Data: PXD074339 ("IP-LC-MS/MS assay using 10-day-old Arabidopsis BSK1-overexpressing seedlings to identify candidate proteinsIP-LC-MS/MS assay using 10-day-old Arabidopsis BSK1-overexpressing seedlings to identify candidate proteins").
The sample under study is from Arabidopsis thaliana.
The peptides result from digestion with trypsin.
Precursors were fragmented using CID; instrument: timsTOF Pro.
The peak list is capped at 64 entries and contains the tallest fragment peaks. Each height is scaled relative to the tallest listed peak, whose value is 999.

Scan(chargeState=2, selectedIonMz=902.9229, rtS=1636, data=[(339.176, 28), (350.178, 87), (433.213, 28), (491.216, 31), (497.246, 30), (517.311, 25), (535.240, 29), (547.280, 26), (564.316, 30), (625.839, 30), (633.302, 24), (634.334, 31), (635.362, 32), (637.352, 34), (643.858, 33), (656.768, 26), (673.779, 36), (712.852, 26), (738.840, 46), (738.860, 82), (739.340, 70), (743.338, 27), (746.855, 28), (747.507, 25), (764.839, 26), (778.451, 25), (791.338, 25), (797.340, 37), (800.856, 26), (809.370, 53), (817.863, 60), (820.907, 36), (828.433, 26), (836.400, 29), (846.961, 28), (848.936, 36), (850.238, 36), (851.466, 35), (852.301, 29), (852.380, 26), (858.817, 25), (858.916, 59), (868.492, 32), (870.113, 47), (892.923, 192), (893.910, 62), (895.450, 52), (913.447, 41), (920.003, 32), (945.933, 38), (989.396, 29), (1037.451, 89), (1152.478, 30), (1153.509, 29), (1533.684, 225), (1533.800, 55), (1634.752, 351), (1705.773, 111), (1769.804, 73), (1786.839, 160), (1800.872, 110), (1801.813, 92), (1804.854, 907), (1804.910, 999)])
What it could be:
1. VATGPNLDC(cam)ENQRPYA - good
Formula: C75H117N23O27S | Calculated mass: 1803.8210 Da | Mass error: +5.7 ppm | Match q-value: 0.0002 | Residues whose order the peaks leave open: P5-L7, C9-N11, Q12-R13, P14-A16
Fragment annotation:
350.18: y3+
634.33: y5+
635.36: b7-H2O+
738.84: y12++
739.34: y12++ 13C
817.86: y14++
893.91: precursor-H2O++
1037.45: y8+
1152.48: y9+
1153.51: b11-H2O+
1533.68: y13+
1634.75: y14+
1705.77: y15+